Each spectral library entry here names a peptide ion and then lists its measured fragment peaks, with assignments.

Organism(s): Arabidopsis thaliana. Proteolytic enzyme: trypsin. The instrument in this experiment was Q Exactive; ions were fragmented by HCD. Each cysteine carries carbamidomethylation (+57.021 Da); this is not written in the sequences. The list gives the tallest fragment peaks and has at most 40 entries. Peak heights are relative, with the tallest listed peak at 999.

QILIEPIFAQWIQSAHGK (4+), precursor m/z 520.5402
(120.0808,999) (imm F),
(149.0447,251),
(159.0914,363) (imm W),
(167.0547,188),
(183.1491,341) (internal PI-28),
(191.1180,259) (internal FA-28),
(200.1027,231) (internal AQ),
(204.1338,219) (y2),
(211.1432,194) (internal PI),
(214.1551,208) (a2),
(219.1129,296) (internal FA),
(227.1741,144) (internal IL),
(242.1495,325) (b2),
(281.0518,149),
(282.0503,175),
(299.0604,715),
(300.3764,140),
(300.4132,140),
(301.0595,227),
(337.2232,224) (b3-18),
(341.1933,322) (y3),
(347.1727,301) (internal FAQ),
(355.2337,427) (b3),
(360.0284,155),
(416.0352,339),
(450.3102,157) (b4-18),
(451.2909,139) (b4-17),
(468.3166,271) (b4),
(484.2767,136),
(499.2613,432) (y5),
(518.7696,232) (y9-18^2+),
(579.3489,338) (b5-18),
(597.3568,656) (b5),
(609.3090,150) (y6-18),
(610.2925,365) (y6-17),
(627.3213,525) (y6),
(636.8246,286) (y11^2+),
(694.4124,195) (b6),
(740.4039,528) (y7),
(926.4797,723) (y8)
Confidence in the match: 99%

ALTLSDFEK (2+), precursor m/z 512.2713
(120.0806,331) (imm F),
(129.1020,92) (y1-18),
(130.0858,94) (y1-17),
(136.0754,44),
(147.1121,155) (y1),
(157.1331,999) (a2),
(175.1187,33),
(185.1280,437) (b2),
(187.1438,243) (internal LT-28),
(197.1279,44) (internal LT-18),
(200.1383,60),
(201.1224,42) (internal LS),
(215.1392,102) (internal LT),
(258.1443,73) (y2-18),
(268.1649,105) (b3-18),
(274.1177,32),
(276.1551,89) (y2),
(286.1760,113) (b3),
(350.1342,38) (internal SDF),
(353.2530,78),
(411.2052,52) (y7-18^2+),
(417.2008,32),
(423.2223,194) (y3),
(433.1746,31),
(461.2220,32),
(467.7448,59) (y8-18^2+),
(473.2744,52),
(479.1783,49) (internal SDFE),
(495.2234,99),
(503.2634,71) (precursor-18^2+),
(538.2492,92) (y4),
(625.2812,587) (y5),
(733.4160,36),
(738.3647,310) (y6),
(739.3561,107),
(797.4415,47),
(821.3986,46) (y7-18),
(839.4129,803) (y7),
(841.4089,38),
(849.3944,76)
Confidence in the match: 99%